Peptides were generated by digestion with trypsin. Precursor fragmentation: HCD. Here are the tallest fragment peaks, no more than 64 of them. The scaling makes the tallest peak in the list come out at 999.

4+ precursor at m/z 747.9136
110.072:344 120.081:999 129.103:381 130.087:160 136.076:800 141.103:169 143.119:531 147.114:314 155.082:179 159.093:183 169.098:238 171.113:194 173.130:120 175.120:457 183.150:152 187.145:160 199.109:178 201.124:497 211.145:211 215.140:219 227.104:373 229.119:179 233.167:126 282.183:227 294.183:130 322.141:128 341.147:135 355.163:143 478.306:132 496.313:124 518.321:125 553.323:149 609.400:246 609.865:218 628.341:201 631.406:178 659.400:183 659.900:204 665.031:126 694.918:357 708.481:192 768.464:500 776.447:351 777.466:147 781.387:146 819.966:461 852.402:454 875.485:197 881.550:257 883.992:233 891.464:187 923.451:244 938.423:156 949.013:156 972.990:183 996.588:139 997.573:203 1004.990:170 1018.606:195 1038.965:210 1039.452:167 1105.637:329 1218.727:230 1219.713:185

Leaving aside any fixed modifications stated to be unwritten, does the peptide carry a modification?
No modifications to list.

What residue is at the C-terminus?
R, arginine.

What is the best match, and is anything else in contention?
APLLTLVSSGGPEQSYAVLSHLHLLVMR, very strong, 99%

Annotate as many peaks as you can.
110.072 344 imm. H
120.081 999 ?
129.103 381 ?
130.087 160 ?
136.076 800 imm. Y
141.103 169 a2
143.119 531 int. AV-CO
147.114 314 ?
155.082 179 int. GP
159.093 183 ?
169.098 238 b2
171.113 194 int. AV
173.130 120 int. LS-CO
175.120 457 y1
183.150 152 int. PL-CO
187.145 160 int. LT-CO
199.109 178 int. PE-CO
201.124 497 int. LS
211.145 211 int. PL
215.140 219 int. LT
227.104 373 int. PE
229.119 179 ?
233.167 126 ?
282.183 227 b3
294.183 130 ?
322.141 128 int. SYA
341.147 135 int. GGPE
355.163 143 int. PEQ
478.306 132 b5-H2O
496.313 124 b5
518.321 125 y4
553.323 149 y9²⁺
609.400 246 b6
609.865 218 y10²⁺
628.341 201 ?
631.406 178 y5
659.400 183 y11²⁺
659.900 204 y11²⁺ iso1
665.031 126 y17³⁺
694.918 357 y12²⁺
708.481 192 ?
768.464 500 y6
776.447 351 y13²⁺
777.466 147 ?
781.387 146 ?
819.966 461 y14²⁺
852.402 454 ?
875.485 197 y15-NH3²⁺
881.550 257 y7
883.992 233 y15²⁺
891.464 187 ?
923.451 244 ?
938.423 156 ?
949.013 156 ?
972.990 183 ?
996.588 139 b11
997.573 203 ?
1004.990 170 ?
1018.606 195 y8
1038.965 210 ?
1039.452 167 ?
1105.637 329 y9
1218.727 230 y10
1219.713 185 ?

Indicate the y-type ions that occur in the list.
y1, y4, y5, y6, y7, y8, y9, y10, y11, y12, y13, y14, y15 and y17.

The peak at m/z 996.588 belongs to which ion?
The peak at m/z 996.588 is the ion b11, which here means the first 11 residues (APLLTLVSSGG), charge 1+.

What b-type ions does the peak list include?
b2, b3, b5, b6 and b11.